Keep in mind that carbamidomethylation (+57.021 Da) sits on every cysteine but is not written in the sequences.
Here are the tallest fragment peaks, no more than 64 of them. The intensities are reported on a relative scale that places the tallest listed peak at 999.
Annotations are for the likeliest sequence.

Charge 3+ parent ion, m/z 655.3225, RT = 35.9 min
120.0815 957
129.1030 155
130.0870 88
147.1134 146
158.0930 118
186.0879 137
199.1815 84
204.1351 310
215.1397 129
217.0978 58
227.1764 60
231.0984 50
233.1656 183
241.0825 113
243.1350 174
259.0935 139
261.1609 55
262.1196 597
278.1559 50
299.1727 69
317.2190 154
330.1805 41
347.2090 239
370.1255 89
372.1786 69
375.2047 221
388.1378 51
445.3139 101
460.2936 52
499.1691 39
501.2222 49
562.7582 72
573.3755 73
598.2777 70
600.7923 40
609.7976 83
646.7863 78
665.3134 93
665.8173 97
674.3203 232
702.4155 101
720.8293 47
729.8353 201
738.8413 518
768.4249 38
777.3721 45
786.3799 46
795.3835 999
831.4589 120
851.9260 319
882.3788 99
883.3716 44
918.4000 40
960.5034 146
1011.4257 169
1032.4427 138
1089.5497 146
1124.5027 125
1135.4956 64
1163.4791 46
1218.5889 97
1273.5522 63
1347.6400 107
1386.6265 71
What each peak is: y13^2 = 795.3835, imm F = 120.0815, b3 = 262.1196, y12^2 = 738.8413, y14^2 = 851.9260, y2 = 204.1351, a4 = 347.2090, y11^2 = 674.3203, b4 = 375.2047, y12-H2O^2 = 729.8353, internal-FI-CO = 233.1656, internal-LE = 243.1350, y1-H2O = 129.1030, y3 = 317.2190, y9 = 1089.5497, y8 = 960.5034, y1 = 147.1134, internal-EE = 259.0935, internal-LE-CO = 215.1397, y7 = 831.4589, internal-EE-H2O = 241.0825, y11 = 1347.6400, y6 = 702.4155, y4 = 445.3139, y10 = 1218.5889, y11-H2O^2 13C = 665.8173, y11-H2O^2 = 665.3134, internal-EEE-H2O = 370.1255, y1-NH3 = 130.0870, internal-IL-CO = 199.1815, y10^2 = 609.7976, y5 = 573.3755, internal-LEE = 372.1786, internal-IL = 227.1764, internal-FI = 261.1609, internal-EEE = 388.1378, internal-EE-CO = 231.0984, internal-LEEE = 501.2222, y13-H2O^2 = 786.3799, y10-H2O^2 = 600.7923
Sequences that fit:
- GGFILEEEEEEEQKIGK | firm, 99%
Mods: none
Formula: C85H134N20O33
Monoisotopic mass: 1962.9422 Da
Error: +1.8 ppm
Cleavages seen: 14 of 16
From protein: DNA repair protein complementing XP-A cells (XPA, P23025)
Location: 73-89
Species: Homo sapiens
Precursor neutral mass: 1962.946 Da

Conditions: The sample was sourced from Homo sapiens. Method used for fragmentation: HCD.